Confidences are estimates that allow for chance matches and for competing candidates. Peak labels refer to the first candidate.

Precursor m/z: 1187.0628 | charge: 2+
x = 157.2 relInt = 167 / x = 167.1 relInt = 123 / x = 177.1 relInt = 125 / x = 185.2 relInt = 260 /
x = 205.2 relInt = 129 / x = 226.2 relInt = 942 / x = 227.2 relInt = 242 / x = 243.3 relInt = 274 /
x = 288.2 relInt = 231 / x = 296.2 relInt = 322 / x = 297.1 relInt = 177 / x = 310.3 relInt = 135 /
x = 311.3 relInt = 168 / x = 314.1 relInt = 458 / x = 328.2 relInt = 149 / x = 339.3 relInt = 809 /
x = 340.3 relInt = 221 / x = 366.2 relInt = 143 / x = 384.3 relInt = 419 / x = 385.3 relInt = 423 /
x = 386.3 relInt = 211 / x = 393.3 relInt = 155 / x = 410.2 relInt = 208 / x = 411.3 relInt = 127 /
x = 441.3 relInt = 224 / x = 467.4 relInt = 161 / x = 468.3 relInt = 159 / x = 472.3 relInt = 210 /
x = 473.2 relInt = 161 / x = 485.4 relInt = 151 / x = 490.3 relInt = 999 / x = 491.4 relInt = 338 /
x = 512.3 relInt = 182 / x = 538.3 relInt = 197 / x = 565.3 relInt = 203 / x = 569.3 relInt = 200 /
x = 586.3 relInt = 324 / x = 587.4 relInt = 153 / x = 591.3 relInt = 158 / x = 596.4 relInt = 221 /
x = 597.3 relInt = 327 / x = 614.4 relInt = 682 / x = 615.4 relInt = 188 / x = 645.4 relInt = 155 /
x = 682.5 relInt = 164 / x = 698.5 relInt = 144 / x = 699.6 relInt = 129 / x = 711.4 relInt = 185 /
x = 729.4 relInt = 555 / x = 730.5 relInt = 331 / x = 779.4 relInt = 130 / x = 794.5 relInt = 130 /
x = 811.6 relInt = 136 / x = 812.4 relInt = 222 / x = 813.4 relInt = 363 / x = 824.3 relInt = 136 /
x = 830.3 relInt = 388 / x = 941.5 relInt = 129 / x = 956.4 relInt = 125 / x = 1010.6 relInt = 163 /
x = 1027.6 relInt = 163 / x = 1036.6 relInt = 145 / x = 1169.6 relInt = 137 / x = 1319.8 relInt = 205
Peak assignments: y4 = 393.3, y5 +P = 490.3, y6 +T = 591.3, b2 +GF = 205.2, b6 = 614.4, b7 +P = 711.4, b9 +ET = 941.5, y3-H2O = 288.2, b6-H2O = 596.4, b6-NH3 = 597.3, b10-H2O = 1036.6, a6 = 586.3, a8 = 812.4, y2 or a2 = 177.1, y5 isotope = 491.4, b6 isotope = 615.4
Ranked matches:
1. GFAPQLPETLPGTQTEDTPSEAS (0.90)
Elemental formula: C102H157N25O40
Mass error: +3.8 ppm
Intensity explained: 28%
Measured neutral mass: 2372.111 Da

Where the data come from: Biological source: Salmonella phage SPN3US. Sample conditions: material: cells; medium: M9CA medium with glucose. The digestion used trypsin. For these measurements the instrument was Orbitrap Fusion Lumos. MS2 resolution: low (0.5 m/z tolerance).